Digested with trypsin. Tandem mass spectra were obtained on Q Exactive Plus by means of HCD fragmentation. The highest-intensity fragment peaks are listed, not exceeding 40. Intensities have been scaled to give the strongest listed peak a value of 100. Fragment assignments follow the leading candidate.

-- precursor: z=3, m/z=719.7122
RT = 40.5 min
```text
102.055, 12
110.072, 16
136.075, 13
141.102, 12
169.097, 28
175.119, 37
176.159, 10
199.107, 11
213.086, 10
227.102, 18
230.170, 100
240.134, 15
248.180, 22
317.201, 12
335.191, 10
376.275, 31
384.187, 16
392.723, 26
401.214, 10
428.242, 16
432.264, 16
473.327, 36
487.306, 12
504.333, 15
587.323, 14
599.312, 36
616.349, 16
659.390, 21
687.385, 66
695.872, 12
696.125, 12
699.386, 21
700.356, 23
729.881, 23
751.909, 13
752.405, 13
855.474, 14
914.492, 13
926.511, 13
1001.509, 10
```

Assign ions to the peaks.
175.12 y1 | 401.21 y3 | 599.31 y5 | 700.36 y6 | 914.49 y8 | 432.26 b2 | 616.35 b4 | 687.39 b5 | 855.47 b7 | 926.51 b8 | 384.19 y3-NH3 | 659.39 a5 | 240.13 int APA | 102.06 imm E | 230.17 whole tag

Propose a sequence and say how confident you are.
(tmt)-TTPSAPAASTETLTPTPER - confident

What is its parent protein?
Proline-serine-threonine phosphatase-interacting protein 1 (Pstpip1, P97814), residues 321 to 339.

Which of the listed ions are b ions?
b2, b4, b5, b7 and b8.